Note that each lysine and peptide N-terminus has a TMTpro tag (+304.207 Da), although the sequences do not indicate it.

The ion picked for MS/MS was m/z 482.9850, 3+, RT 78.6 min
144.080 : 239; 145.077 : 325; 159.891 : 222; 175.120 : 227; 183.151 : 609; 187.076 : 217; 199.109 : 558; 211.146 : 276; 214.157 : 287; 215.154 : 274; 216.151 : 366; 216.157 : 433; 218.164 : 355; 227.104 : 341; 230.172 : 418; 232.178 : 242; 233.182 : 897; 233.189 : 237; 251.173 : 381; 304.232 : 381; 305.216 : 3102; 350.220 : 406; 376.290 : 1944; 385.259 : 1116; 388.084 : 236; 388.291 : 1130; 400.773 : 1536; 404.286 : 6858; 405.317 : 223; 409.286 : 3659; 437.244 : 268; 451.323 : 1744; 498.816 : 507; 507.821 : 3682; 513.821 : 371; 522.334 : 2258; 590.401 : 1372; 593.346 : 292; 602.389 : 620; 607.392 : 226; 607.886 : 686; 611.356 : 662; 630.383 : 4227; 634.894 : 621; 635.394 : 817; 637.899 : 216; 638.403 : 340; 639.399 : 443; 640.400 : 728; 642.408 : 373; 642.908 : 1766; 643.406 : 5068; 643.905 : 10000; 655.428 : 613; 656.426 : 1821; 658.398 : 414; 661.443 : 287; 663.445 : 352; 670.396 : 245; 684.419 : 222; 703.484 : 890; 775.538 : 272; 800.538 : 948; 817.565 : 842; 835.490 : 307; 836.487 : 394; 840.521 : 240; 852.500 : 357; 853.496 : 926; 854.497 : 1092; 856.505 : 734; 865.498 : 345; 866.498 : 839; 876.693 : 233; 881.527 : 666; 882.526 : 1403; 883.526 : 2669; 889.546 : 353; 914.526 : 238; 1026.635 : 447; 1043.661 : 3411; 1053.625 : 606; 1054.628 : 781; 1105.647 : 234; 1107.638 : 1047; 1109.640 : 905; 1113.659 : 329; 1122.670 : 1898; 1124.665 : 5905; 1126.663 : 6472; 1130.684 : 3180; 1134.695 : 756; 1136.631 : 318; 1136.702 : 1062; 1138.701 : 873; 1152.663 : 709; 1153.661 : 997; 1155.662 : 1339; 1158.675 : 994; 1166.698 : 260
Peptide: VPEPLRK (confidence 80%)
Peak annotations:
mz,ion
451.323,y1
817.565,y4
409.286,y4^2+
1043.661,y6
522.334,y6^2+
404.286,b1
630.383,b3
840.521,b5
498.816,b6^2+
590.401,y2-NH3
703.484,y3-NH3
800.538,y4-NH3
400.773,y4-NH3^2+
1026.635,y6-NH3
513.821,y6-NH3^2+
376.290,a1
602.389,a3
437.244,internal-PEPL
593.346,internal-PEPLR
305.216,intact tag

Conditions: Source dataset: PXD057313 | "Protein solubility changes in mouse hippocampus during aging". Sample from Mus musculus. Sample details: run type: fraction series; material: hippocampus; fraction: 9. Proteolysis was carried out with trypsin. The fragmentation method was HCD, and the measurements were made on Orbitrap Exploris 480.